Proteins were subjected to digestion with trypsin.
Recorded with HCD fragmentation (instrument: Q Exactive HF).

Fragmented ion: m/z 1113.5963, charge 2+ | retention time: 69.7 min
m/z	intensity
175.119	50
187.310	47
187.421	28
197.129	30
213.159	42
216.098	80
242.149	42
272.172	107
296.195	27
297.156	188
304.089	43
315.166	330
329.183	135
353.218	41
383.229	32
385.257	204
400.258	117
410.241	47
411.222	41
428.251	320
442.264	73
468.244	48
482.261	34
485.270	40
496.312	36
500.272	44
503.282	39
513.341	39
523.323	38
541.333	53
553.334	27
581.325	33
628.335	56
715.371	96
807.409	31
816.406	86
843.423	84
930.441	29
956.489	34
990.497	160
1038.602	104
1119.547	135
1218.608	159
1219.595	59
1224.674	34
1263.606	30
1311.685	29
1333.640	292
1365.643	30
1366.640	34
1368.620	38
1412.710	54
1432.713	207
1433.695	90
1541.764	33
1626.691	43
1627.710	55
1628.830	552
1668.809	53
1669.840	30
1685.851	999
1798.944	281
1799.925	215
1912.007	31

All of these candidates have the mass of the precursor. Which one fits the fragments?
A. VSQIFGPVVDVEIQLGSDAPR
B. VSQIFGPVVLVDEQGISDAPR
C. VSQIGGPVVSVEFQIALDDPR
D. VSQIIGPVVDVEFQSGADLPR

Candidate D.

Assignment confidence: 0.99
Matched peaks:
  175.119 y1
  197.129 internal PV
  216.098 internal SQ
  242.149 internal QI
  272.172 y2
  296.195 internal PVV
  297.156 b3-H2O
  315.166 b3
  329.183 internal SQI
  353.218 internal GPVV
  385.257 y3
  400.258 a4
  410.241 b4-H2O
  411.222 b4-NH3
  428.251 b4
  442.264 internal SQII
  513.341 a5
  523.323 b5-H2O
  541.333 b5
  581.325 b6-NH3
  628.335 y6
  715.371 y7
  843.423 y8
  990.497 y9
  1119.547 y10
  1218.608 y11
  1333.640 y12
  1432.713 y13
  1628.830 y15
  1668.809 y16-NH3
  1685.851 y16
  1798.944 y17
  1912.007 y18